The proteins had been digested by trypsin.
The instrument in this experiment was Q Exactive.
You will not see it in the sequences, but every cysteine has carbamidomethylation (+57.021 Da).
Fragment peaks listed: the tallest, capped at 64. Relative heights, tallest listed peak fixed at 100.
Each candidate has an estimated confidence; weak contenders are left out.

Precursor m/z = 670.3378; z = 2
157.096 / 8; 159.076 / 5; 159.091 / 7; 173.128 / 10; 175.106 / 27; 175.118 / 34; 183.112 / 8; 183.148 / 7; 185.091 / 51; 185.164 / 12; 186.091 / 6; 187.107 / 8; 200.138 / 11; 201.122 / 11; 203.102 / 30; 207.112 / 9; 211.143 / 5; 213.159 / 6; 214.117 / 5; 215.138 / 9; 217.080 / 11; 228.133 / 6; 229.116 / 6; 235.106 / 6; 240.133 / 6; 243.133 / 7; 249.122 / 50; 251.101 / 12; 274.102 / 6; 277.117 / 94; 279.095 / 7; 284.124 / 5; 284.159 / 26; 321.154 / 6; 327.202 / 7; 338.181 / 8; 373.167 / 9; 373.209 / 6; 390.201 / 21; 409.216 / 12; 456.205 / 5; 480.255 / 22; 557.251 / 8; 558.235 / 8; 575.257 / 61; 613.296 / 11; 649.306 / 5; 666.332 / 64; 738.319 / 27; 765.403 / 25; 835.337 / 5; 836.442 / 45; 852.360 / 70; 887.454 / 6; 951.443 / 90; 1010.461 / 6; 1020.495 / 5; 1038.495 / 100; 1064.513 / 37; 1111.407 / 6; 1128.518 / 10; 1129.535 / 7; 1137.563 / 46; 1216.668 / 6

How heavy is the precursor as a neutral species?
1338.661 Da, where the mass equals 2 times (m/z − 1.00728).

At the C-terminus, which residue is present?
R = arginine.

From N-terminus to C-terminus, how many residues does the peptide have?
Number of residues: 12.

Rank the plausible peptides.
TTVSDAVWAAYR, almost certain

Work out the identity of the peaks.
175.118 (y1) | 338.181 (y2) | 409.216 (y3) | 480.255 (y4) | 666.332 (y5) | 765.403 (y6) | 836.442 (y7) | 1038.495 (y9) | 1137.563 (y10) | 203.102 (b2) | 321.154 (y2-17) | 649.306 (y5-17) | 185.091 (b2-18) | 284.159 (b3-18) | 557.251 (b6-18) | 175.106 (a2) | 173.128 (TV-28 internal) | 183.112 (TV-18 internal) | 187.107 (VS internal) | 201.122 (TV internal) | 207.112 (AY-28 internal) | 235.106 (AY internal) | 274.102 (SDA internal) | 159.091 (imm(W))